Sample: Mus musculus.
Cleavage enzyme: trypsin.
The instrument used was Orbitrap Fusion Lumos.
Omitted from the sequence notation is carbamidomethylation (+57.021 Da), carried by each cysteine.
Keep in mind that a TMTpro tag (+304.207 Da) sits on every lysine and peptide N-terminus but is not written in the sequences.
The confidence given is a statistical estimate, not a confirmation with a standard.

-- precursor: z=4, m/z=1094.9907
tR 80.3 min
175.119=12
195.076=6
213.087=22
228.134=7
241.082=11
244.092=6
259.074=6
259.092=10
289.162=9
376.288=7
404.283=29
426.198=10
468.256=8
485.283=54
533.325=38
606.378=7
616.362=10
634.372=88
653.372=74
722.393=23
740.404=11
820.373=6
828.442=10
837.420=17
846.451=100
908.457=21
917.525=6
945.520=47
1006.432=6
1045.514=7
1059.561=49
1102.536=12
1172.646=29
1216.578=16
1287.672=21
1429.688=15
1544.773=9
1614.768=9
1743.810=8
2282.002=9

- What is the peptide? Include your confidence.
  VETPDVNLDQEEEIQM[Oxidation]ETDEGQGGVNGHADS[Phospho]PAPVNR, probability 0.99

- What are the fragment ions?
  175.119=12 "y1"
195.076=6 "n/a"
213.087=22 "int PD"
228.134=7 "int NL"
241.082=11 "int EE-H2O"
244.092=6 "int DQ"
259.074=6 "n/a"
259.092=10 "int EE"
289.162=9 "y2"
376.288=7 "a1"
404.283=29 "b1"
426.198=10 "int PDVN"
468.256=8 "y4-NH3"
485.283=54 "y4"
533.325=38 "b2"
606.378=7 "a3"
616.362=10 "b3-H2O"
634.372=88 "b3"
653.372=74 "y6"
722.393=23 "y7-H3PO4"
740.404=11 "n/a"
820.373=6 "y7"
828.442=10 "b5-H2O"
837.420=17 "y8-H3PO4"
846.451=100 "b5"
908.457=21 "y9-H3PO4"
917.525=6 "a6"
945.520=47 "b6"
1006.432=6 "y9"
1045.514=7 "y10-H3PO4"
1059.561=49 "b7"
1102.536=12 "y11-H3PO4"
1172.646=29 "b8"
1216.578=16 "y12-H3PO4"
1287.672=21 "b9"
1429.688=15 "y15-H3PO4"
1544.773=9 "b11"
1614.768=9 "y17-H3PO4"
1743.810=8 "y18-H3PO4"
2282.002=9 "n/a"

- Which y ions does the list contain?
  y1, y2, y4, y6, y7 and y9.

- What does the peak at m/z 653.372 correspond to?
  Identity of m/z 653.372: y6 - the last 6 residues (PAPVNR), charge 1+.

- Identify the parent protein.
  DNA replication licensing factor MCM6 (Mcm6, P97311), residues 659 to 695.

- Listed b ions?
  b1, b2, b3, b5, b6, b7, b8, b9 and b11.